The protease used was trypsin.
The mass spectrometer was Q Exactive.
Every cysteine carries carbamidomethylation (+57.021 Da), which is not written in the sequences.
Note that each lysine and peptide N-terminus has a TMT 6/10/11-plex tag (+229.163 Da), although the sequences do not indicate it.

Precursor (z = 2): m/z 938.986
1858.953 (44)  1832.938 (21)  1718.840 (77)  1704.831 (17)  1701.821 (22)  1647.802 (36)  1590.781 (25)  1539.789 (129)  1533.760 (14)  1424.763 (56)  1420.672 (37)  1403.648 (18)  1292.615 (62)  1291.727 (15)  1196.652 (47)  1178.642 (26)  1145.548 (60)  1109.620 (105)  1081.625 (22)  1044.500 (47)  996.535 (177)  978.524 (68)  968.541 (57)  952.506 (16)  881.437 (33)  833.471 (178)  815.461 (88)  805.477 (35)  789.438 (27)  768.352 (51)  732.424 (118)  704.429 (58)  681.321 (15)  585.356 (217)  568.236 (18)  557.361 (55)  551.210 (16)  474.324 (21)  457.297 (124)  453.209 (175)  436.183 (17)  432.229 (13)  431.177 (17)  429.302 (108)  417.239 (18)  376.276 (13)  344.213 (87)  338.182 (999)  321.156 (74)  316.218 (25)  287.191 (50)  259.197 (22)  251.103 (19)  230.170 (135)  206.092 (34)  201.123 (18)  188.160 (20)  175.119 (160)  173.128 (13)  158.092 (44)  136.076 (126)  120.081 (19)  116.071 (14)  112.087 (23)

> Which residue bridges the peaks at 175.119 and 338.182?
Measured gap 163.063 versus residue mass 163.063: a match to tyrosine (Y).

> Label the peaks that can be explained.
175.119 = y1 | 338.182 = y2 | 453.209 = y3 | 568.236 = y4 | 681.321 = y5 | 768.352 = y6 | 881.437 = y7 | 1044.500 = y8 | 1145.548 = y9 | 1292.615 = y10 | 1420.672 = y11 | 1533.760 = y12 | 1590.781 = y13 | 287.191 = b1 | 344.213 = b2 | 457.297 = b3 | 585.356 = b4 | 732.424 = b5 | 833.471 = b6 | 996.535 = b7 | 1109.620 = b8 | 1196.652 = b9 | 1424.763 = b11 | 1539.789 = b12 | 158.092 = y1-17 | 321.156 = y2-17 | 436.183 = y3-17 | 551.210 = y4-17 | 1403.648 = y11-17 | 815.461 = b6-18 | 978.524 = b7-18 | 1178.642 = b9-18 | 1291.727 = b10-18 | 259.197 = a1 | 316.218 = a2 | 429.302 = a3 | 557.361 = a4 | 704.429 = a5 | 805.477 = a6 | 968.541 = a7 | 1081.625 = a8 | 173.128 = internal IS-28 | 201.123 = internal IS | 431.177 = internal SLDD | 112.087 = Imm-R-17 | 120.081 = Imm-F | 136.076 = Imm-Y | 230.170 = whole tag

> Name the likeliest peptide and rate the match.
GGLQFTYISLDDYR
Match probability: 99%

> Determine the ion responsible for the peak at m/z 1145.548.
At m/z 1145.548: y9, corresponding to the last 9 residues (TYISLDDYR), charge 1+.

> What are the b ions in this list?
b1, b2, b3, b4, b5, b6, b7, b8, b9, b11 and b12.